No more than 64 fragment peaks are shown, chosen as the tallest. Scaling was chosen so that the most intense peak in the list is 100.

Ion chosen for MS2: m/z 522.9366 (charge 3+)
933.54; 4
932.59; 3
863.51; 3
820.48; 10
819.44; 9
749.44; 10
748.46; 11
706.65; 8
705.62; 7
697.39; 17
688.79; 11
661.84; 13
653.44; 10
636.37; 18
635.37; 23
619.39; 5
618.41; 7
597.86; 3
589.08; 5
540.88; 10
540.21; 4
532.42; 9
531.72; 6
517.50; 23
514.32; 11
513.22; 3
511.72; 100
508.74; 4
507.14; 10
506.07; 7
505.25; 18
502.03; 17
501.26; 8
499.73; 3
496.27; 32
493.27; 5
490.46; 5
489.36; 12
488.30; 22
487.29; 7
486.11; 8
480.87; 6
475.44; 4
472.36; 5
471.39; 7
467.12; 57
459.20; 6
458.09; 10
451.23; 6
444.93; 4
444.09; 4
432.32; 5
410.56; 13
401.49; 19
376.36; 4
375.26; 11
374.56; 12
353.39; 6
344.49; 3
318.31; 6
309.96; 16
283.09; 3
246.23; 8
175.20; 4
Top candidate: [TMT6plex]-IQM[Oxidation]SNLM[Oxidation]NQAR
Reliability: confident
Alternatives: none
Mods: a TMT 6/10/11-plex tag on the N-terminus, oxidation on M3 and oxidation on M7 | Matched intensity: 31% | Backbone bonds with an ion: 8 of 10 | From protein: V-type proton ATPase subunit E 1 (ATP6V1E1, P36543) | Location: 70-80 | Organism: Homo sapiens
Assignments: y1+ = 175.20, y2+ = 246.23, y5++ = 318.31, y6++ or y3+ = 374.56, b5-H2O++ = 401.49, b5++ = 410.56, b6-H2O++ = 458.09, b6++ = 467.12, b2+ = 471.39, y8++ = 475.44, y4+ = 488.30, b3+ = 618.41, y5+ = 635.37, b4+ = 705.62, y6+ = 748.46, b5+ = 819.44, b6+ = 932.59

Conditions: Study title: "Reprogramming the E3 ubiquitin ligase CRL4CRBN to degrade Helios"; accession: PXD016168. The specimen is from Homo sapiens. Conditions of this sample: run type: fraction series; strain: Jurkat; material: cells; health: T-cell acute lymphoblastic leukemia cell line; time: 4 hours; tmt channels: vehicle (DMSO) x3, ALV1 1 µM, ALV2 1 µM; fraction: 15. Digestion: trypsin. The peptide ions were fragmented by CID; the mass spectrometer was Orbitrap Fusion Lumos. Low-resolution MS/MS; allow 0.5 m/z on fragment masses.